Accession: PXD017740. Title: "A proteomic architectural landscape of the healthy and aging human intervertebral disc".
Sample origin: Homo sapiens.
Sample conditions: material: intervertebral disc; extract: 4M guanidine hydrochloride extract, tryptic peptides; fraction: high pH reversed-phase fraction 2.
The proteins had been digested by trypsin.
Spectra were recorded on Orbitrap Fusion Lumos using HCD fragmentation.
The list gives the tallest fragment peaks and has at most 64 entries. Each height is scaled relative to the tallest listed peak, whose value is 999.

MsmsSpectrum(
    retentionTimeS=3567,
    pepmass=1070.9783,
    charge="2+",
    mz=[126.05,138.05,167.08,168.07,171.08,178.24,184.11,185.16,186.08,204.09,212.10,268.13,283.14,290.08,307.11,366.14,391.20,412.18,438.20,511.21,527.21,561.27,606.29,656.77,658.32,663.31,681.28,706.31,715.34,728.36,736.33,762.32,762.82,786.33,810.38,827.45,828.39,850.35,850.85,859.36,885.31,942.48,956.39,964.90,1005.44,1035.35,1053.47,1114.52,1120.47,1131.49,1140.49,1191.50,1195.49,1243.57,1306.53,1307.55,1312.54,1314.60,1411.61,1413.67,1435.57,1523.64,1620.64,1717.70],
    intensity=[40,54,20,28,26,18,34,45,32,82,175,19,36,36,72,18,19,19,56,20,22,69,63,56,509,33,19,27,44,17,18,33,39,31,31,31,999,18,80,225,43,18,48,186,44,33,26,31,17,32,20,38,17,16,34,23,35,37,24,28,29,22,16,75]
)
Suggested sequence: LVPNPGQEDADRDGVGDVC[+57.0215]Q
P(correct): 0.90
Molecular formula: C86H137N27O35S | Intensity explained: 25% | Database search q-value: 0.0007 | Protein match: Cartilage oligomeric matrix protein (COMP, P49747) | Location: 486-505 | Taxon: Homo sapiens | Residues the ladder does not order: L1-V2, P3-N4, G6-Q7, R12-V18, C19-Q20
Peak annotations: 307.11 -> y2+ +C[+57.0215]Q | 1005.44 -> y9+ | 1120.47 -> y10+ +D | 1191.50 -> y11+ +A | 1306.53 -> y12+ +D | 1435.57 -> y13+ +E | 1620.64 -> y15+ +GQ | 1717.70 -> y16+ +P | 859.36 -> y16++ | 964.90 -> y18++ +PN | 290.08 -> y2-NH3+ | 850.35 -> y16-H2O++ | 850.85 -> y16-NH3++ | 956.39 -> y18-NH3++ | 185.16 -> a2+ | 283.14 -> PGQ internal | 412.18 -> PGQE internal | 527.21 -> PGQED internal